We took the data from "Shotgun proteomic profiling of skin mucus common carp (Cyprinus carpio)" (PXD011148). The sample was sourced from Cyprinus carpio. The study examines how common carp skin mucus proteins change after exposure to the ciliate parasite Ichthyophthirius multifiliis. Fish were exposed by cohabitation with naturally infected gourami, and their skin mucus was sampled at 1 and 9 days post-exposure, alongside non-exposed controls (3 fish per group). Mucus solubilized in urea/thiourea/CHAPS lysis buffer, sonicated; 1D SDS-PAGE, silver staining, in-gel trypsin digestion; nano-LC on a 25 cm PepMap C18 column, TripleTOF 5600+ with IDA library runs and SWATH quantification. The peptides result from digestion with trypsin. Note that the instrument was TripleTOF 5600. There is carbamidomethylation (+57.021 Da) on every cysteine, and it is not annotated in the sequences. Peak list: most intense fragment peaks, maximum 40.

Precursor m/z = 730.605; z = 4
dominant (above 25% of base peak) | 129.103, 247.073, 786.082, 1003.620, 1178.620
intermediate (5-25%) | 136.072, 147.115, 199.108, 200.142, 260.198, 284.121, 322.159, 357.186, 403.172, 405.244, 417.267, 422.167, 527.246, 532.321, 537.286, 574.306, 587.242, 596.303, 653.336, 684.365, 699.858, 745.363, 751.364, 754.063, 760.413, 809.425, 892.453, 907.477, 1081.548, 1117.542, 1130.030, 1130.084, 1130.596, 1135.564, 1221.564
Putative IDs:
- MDSTEPPYSQARFEEITKEVSAYIK (probable, 90%)
PTMs: none
Chemical formula: C129H199N31O44S
Calculated mass: 2918.4008 Da
Share of listed intensity explained: 37%
Backbone bonds with an ion: 7 of 24
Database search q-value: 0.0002
Neutral mass: 2918.391 Da
Order taken from the database: M1-D2, S3-E5, Y8-K18, E19-Y23
Matched peaks: y20 3+ = 786.082, y20 2+ = 1178.620, y1-H2O = 129.103, b2 = 247.073, y18 2+ = 1081.548, y7 = 809.425, y19 2+ = 1130.084, y1 = 147.115, y2 = 260.198